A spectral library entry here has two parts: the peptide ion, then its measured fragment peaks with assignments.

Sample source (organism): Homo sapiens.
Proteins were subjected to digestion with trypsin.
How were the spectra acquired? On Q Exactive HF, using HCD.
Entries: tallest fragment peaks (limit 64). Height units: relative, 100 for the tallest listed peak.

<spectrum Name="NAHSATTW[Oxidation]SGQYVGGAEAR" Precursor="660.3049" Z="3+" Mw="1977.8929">
<mz>136.0757 145.0609 158.0601 158.0923 159.0916 162.0873 169.0605 175.0866 175.1190 186.0874 229.1291 235.1441 246.1561 247.1077 273.1191 304.1293 305.1349 323.1462 349.1498 375.1977 410.1780 425.1852 434.1902 443.1961 446.2335 463.2055 466.7330 477.7068 481.2160 486.7116 503.2570 506.2183 514.7307 523.7368 543.2519 560.2787 564.2528 579.2531 582.2636 639.7993 647.2899 648.2850 665.3006 683.3104 809.3528 822.4103 867.3747 869.3885 885.3848 933.4425 950.4689 954.4057 956.4215 972.4135 990.4628 1007.4908 1011.4243 1029.4346 1046.4637 1094.5221 1129.5015 1141.5028 1157.4976 1320.5616</mz>
<abundance>27 6 2 3 7 5 2 19 8 8 3 7 19 2 8 3 3 5 2 3 4 2 4 2 3 4 3 4 5 2 14 2 2 3 3 100 4 2 7 2 8 2 12 8 2 39 6 2 7 4 6 2 2 4 2 8 3 3 2 8 2 4 11 2</abundance>
<ann>"imm. Y" "internal-SG" "" "a2+" "imm. W" "" "b2-NH3+" "" "y1+" "b2+" "y2-NH3+" "" "y2+" "" "internal-SGQ" "internal-TW[Oxidation]" "b3-H2O+" "b3+" "internal-GQY" "y3+" "b4+" "" "b8-H2O++" "b8++" "y4+" "b5-H2O+" "y9-H2O++" "b9-H2O++" "b5+" "b9++" "y5+" "b10-H2O++" "" "" "y6-NH3+" "y6+" "b6-H2O+" "b11++" "b6+" "y12-H2O++" "" "" "b7-H2O+" "b7+" "" "y8+" "b17++" "" "b8+" "y9-NH3+" "y9+" "b9-H2O+" "" "b9+" "y10-NH3+" "y10+" "b10-H2O+" "b10+" "" "y11+" "a11+" "" "b11+" "b12+"</ann>
</spectrum>
Certainty: 0.90